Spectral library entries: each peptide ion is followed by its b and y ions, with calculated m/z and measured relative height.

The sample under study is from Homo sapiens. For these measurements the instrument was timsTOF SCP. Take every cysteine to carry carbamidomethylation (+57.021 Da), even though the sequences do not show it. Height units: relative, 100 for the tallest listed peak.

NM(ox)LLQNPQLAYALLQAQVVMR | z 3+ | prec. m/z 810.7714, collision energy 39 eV
<peaks>
262.086:24 = b2
306.159:30 = y2
375.170:26 = b3
405.228:22 = y3
472.771:42 = y8^2
488.254:22 = b4
504.296:33 = y4
616.312:67 = b5
632.355:22 = y5
703.392:100 = y6
730.355:22 = b6
827.408:13 = b7
831.451:23 = y7
850.979:54 = y15^2
944.535:28 = y8
955.467:22 = b8
1057.619:18 = y9
1068.551:17 = b9
1128.656:30 = y10
1139.588:6 = b10
1291.719:20 = y11
1362.756:4 = y12
</peaks>

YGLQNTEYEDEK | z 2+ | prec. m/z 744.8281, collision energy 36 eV
<peaks>
221.092:100 = b2
276.155:25 = y2
334.176:84 = b3
391.182:49 = y3
462.235:37 = b4
520.225:55 = y4
677.325:28 = b6
683.288:77 = y5
812.331:53 = y6
913.379:54 = y7
1027.422:36 = y8
1098.474:55 = b9
1155.480:44 = y9
1213.501:20 = b10
1325.586:27 = y11
</peaks>

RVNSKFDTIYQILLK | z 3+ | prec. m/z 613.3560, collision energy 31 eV
<peaks>
260.197:100 = y2
366.711:61 = b6^2
370.220:26 = b3
373.281:39 = y3
424.225:81 = b7^2
457.252:87 = b4
474.749:62 = b8^2
486.365:57 = y4
531.291:49 = b9^2
585.347:64 = b5
612.822:49 = b10^2
614.424:36 = y5
676.852:99 = b11^2
732.415:33 = b6
733.394:66 = b12^2
777.487:47 = y6
789.936:52 = b13^2
846.478:42 = b14^2
847.442:28 = b7
890.571:39 = y7
991.619:30 = y8
1061.574:32 = b9
1106.646:21 = y9
</peaks>

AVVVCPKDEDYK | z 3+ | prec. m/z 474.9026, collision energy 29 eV
<peaks>
310.176:39 = y2
399.187:63 = y6^2
435.231:63 = b8^2
447.714:80 = y7^2
527.729:100 = y8^2
554.246:53 = y4
626.798:81 = y10^2
669.273:70 = y5
797.368:75 = y6
894.420:75 = y7
1054.451:70 = y8
</peaks>

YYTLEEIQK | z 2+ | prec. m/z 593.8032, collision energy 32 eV
<peaks>
275.171:25 = y2
327.134:64 = b2
388.255:37 = y3
428.182:31 = b3
517.298:18 = y4
541.266:34 = b4
646.341:61 = y5
670.308:29 = b5
759.425:24 = y6
860.472:100 = y7
912.435:19 = b7
1023.536:18 = y8
</peaks>

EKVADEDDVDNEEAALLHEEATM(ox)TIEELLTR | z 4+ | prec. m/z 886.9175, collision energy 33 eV
<peaks>
276.167:100 = y2
380.714:22 = y6^2
389.251:21 = y3
437.256:62 = y7^2
502.335:35 = y4
611.821:39 = y10^2
631.377:43 = y5
760.420:23 = y6
780.321:42 = b14^2
873.504:35 = y7
974.552:43 = y8
1029.033:51 = y18^2
1093.554:39 = y19^2
1162.014:42 = b21^2
1336.579:32 = b24^2
</peaks>

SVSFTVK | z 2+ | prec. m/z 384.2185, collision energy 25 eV
<peaks>
246.181:76 = y2
347.229:74 = y3
494.297:62 = y4
581.329:100 = y5
680.398:63 = y6
</peaks>

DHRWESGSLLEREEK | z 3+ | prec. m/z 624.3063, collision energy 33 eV
<peaks>
276.155:38 = y2
345.674:58 = y5^2
362.662:100 = b5^2
406.178:74 = b6^2
409.194:82 = b3
434.688:22 = b7^2
458.759:92 = y7^2
478.204:73 = b8^2
502.275:64 = y8^2
530.785:84 = y9^2
561.299:27 = y4
574.301:72 = y10^2
690.342:75 = y5
724.316:72 = b5
733.860:70 = b12^2
798.382:36 = b13^2
803.426:39 = y6
809.913:64 = y13^2
811.348:48 = b6
868.370:51 = b7
916.510:27 = y7
955.402:42 = b8
1003.542:27 = y8
</peaks>

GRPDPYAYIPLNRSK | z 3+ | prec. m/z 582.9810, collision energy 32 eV
<peaks>
234.145:5 = y2
262.135:9 = b5^2
343.666:6 = b6^2
357.716:23 = y6^2
379.185:13 = b7^2
390.246:4 = y3
414.259:7 = y7^2
426.210:16 = b4
460.717:7 = b8^2
504.289:9 = y4
523.262:5 = b5
617.373:16 = y5
661.367:3 = y11^2
686.326:9 = b6
714.426:100 = y6
718.880:1 = y12^2
757.363:29 = b7
827.510:8 = y7
920.426:6 = b8
990.573:6 = y8
1033.510:7 = b9
1061.610:3 = y9
</peaks>